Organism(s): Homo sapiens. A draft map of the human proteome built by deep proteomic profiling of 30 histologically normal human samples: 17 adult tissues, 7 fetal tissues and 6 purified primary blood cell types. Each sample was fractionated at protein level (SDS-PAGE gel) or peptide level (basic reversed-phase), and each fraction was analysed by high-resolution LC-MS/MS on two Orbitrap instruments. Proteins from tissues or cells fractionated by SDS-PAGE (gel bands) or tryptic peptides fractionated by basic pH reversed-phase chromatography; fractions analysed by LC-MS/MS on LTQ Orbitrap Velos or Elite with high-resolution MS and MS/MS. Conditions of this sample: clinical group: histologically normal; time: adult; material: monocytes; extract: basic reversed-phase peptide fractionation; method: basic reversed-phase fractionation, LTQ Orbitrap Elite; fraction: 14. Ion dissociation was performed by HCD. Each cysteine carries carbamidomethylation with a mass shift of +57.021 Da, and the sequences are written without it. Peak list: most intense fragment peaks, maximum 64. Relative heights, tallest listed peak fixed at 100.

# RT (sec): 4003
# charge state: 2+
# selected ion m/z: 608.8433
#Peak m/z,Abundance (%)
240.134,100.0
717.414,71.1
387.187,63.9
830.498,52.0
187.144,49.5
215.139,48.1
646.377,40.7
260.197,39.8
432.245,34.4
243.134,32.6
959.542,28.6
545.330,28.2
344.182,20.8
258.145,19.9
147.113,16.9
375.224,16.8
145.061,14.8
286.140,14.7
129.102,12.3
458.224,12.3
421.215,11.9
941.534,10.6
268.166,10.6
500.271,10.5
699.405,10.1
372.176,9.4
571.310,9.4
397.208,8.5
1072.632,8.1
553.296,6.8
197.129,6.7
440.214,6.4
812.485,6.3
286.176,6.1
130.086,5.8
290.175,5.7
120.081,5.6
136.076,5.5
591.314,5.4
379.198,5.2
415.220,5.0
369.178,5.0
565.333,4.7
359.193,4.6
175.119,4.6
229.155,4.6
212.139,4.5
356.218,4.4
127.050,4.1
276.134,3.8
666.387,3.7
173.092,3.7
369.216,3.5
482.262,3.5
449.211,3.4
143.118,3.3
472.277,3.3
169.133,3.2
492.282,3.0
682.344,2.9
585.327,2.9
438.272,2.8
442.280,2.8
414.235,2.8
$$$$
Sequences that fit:
- (carb)-TLELATLGDLK (99%)
Elemental formula: C53H93N13O19; Mass error: +0.8 ppm; Matched intensity: 84%; Protein: Coatomer subunit beta (COPB1, P53618); Residues: 757-767; Measured neutral mass: 1215.672 Da; Residues the ladder does not order: none
Labelled peaks: y1 = 147.113; y2 = 260.197; y3 = 375.224; y4 = 432.245; y5 = 545.330; y6 = 646.377; y7 = 717.414; y8 = 830.498; y9 = 959.542; y10 = 1072.632; b1 = 145.061; b2 = 258.145; b3 = 387.187; b4 = 500.271; b5 = 571.310; y1-H2O = 129.102; y1-NH3 = 130.086; y4-H2O = 414.235; y4-NH3 = 415.220; y7-H2O = 699.405; y8-H2O = 812.485; y9-H2O = 941.534; b2-H2O = 240.134; b3-H2O = 369.178; b4-H2O = 482.262; b5-H2O = 553.296; a3 = 359.193; a4 = 472.277; int AT = 173.092; int TL-CO = 187.144; int TL-H2O = 197.129; int TL = 215.139; int LE = 243.134; int LAT-H2O = 268.166; int LGD = 286.140; int LAT = 286.176; int LEL = 356.218